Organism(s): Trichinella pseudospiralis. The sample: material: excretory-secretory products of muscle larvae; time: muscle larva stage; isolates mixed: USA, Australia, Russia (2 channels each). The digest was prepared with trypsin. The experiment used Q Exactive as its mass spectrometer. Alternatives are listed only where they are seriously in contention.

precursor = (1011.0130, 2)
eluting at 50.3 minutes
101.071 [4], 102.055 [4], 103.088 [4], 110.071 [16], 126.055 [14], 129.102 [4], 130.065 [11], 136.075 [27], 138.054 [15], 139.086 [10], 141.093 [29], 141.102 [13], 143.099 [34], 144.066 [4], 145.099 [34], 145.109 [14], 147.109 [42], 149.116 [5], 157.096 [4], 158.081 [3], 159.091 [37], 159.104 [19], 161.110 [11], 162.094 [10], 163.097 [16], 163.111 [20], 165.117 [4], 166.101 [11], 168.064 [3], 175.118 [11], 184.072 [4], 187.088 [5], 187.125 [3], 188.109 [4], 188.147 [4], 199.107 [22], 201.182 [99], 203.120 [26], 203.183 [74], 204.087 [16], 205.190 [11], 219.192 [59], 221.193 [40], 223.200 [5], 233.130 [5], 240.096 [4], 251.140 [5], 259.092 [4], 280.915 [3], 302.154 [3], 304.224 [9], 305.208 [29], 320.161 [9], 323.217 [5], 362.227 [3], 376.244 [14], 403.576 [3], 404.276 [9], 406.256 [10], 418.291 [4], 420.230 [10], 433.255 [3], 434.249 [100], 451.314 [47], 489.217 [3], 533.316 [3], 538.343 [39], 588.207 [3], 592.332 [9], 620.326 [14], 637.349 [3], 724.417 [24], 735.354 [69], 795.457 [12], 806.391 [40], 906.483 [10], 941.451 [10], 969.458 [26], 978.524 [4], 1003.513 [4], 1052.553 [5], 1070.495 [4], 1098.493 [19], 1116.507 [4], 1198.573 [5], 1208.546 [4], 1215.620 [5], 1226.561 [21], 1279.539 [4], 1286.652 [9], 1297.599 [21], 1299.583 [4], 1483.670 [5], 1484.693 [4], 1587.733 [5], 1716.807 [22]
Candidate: [+304.2054]-EWDAYEQAWSK[+304.2054] (high)
Chemical formula: C79[13C]14H133N21[15N]2O27; Calculated mass: 2020.0152 Da; Error: -1.8 ppm; Explained intensity: 41%; Bond coverage: 10 of 10; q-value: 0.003; Observed mass: 2020.011 Da
Explained peaks: 451.31 -> y1 | 538.34 -> y2 | 724.42 -> y3 | 795.46 -> y4 | 1052.55 -> y6 | 1215.62 -> y7 | 1286.65 -> y8 | 1587.73 -> y10 | 434.25 -> b1 | 620.33 -> b2 | 735.35 -> b3 | 806.39 -> b4 | 969.46 -> b5 | 1098.49 -> b6 | 1226.56 -> b7 | 1297.60 -> b8 | 1483.67 -> b9 | 906.48 -> y5-NH3 | 1198.57 -> y7-NH3 | 1208.55 -> b7-H2O | 406.26 -> a1 | 592.33 -> a2 | 941.45 -> a5 | 1070.50 -> a6 | 101.07 -> immonium Q | 102.06 -> immonium E | 136.08 -> immonium Y | 159.09 -> immonium W | 305.21 -> whole tag